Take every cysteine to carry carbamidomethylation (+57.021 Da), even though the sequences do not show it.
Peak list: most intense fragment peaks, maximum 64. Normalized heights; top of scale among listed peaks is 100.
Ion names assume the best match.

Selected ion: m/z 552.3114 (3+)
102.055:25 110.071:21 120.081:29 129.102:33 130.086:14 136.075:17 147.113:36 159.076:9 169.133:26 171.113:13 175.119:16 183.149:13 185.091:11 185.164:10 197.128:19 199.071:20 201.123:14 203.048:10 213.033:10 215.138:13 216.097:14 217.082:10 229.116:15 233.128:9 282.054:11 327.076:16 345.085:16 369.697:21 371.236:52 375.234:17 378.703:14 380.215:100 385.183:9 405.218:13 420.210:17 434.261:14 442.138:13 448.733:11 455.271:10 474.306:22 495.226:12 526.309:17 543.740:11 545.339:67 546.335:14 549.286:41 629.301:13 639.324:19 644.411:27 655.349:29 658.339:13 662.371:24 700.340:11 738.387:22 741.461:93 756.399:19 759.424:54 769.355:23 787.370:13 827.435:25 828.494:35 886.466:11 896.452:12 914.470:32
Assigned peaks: {"175.119": "y1", "375.234": "y3", "474.306": "y4", "545.339": "y5", "644.411": "y6", "741.461": "y7", "371.236": "y7(2+)", "828.494": "y8", "455.271": "b4", "526.309": "b5", "655.349": "b6", "756.399": "b7", "378.703": "b7(2+)", "827.435": "b8", "914.470": "b9", "738.387": "b7-H2O", "369.697": "b7-H2O(2+)", "405.218": "b8-H2O(2+)", "896.452": "b9-H2O", "448.733": "b9-H2O(2+)", "102.055": "imm E"}
Call: RQGLAETASPVAVSLR (almost certain)
Mass error: -2.3 ppm
Intensity explained: 41%
Protein match: Pericentriolar material 1 protein (PCM1, Q15154)
Position in protein: 853-868
Organism: Homo sapiens
Observed mass: 1653.912 Da
Order not fixed by the main ion series: R1-L4, S14-L15

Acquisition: This sample is of Homo sapiens origin. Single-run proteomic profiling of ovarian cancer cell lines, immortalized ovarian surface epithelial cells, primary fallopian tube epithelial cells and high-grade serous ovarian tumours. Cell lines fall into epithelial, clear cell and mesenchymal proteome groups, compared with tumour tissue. Experimental condition: material: cell line; strain: 59M. Digestion protease: trypsin. The fragments were produced by HCD.